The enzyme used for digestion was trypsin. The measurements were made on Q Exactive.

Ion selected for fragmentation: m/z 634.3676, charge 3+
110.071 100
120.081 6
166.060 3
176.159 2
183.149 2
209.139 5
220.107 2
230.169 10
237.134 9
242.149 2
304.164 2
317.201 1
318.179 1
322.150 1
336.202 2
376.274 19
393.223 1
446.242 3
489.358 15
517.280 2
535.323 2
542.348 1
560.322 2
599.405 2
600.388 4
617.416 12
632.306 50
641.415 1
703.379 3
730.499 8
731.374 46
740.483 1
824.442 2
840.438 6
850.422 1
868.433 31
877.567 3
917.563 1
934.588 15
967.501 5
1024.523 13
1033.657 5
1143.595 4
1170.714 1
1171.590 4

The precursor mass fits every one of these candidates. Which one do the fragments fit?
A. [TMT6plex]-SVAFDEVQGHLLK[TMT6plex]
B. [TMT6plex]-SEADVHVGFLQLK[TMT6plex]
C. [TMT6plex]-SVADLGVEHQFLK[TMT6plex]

B, which is [TMT6plex]-SEADVHVGFLQLK[TMT6plex]. Matched b and y fragment ions: 3 for A, 17 for B and 3 for C.

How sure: confident
Fragment matches:
ion	m/z
imm H	110.071
imm F	120.081
internal-VH-CO	209.139
cleaved tag	230.169
internal-VH	237.134
internal-LQ	242.149
internal-VGF	304.164
b1	317.201
internal-GFL	318.179
internal-VHV	336.202
y1	376.274
internal-VHVG	393.223
b2	446.242
y2	489.358
b3	517.280
y3-H2O	599.405
y3-NH3	600.388
y3	617.416
b4	632.306
a5	703.379
y4	730.499
b5	731.374
a6	840.438
b6-H2O	850.422
b6	868.433
y5	877.567
y6-NH3	917.563
y6	934.588
b7	967.501
b8	1024.523
y7	1033.657
a9	1143.595
y8	1170.714
b9	1171.590